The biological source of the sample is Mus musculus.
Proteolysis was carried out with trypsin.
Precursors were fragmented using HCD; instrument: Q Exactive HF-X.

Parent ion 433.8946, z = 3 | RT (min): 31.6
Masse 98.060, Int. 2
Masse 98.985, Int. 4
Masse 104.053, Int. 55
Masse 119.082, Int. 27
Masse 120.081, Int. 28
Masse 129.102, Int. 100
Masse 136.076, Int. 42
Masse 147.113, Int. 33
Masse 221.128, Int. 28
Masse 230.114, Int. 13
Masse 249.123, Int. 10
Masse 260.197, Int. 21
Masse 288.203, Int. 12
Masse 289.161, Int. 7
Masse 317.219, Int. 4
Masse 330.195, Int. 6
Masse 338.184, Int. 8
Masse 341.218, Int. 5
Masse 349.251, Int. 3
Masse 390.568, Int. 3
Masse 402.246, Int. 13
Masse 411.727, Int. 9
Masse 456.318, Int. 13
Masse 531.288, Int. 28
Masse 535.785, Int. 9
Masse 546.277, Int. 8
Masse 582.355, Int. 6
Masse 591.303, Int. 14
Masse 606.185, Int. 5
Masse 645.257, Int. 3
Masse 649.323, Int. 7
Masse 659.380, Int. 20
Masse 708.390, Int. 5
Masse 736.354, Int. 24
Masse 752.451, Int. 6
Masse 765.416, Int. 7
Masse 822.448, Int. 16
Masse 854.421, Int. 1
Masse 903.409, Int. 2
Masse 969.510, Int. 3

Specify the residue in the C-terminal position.
Arginine [R].

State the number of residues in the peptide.
A total of 10 residues.

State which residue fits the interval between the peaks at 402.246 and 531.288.
A gap of 129.042 fits glutamate (E), residue mass 129.043.

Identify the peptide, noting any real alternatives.
1. TQTFYKELNR (prob. 0.99)

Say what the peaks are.
F immonium = 120.081, Y immonium = 136.076, b2 = 230.114, y2 = 289.161, y5^2+ = 330.195, y3 = 402.246, y6^2+ = 411.727, y4 = 531.288, y8^2+ = 535.785, y9-17^2+ = 591.303, y5 = 659.380, y6 = 822.448, y7 = 969.510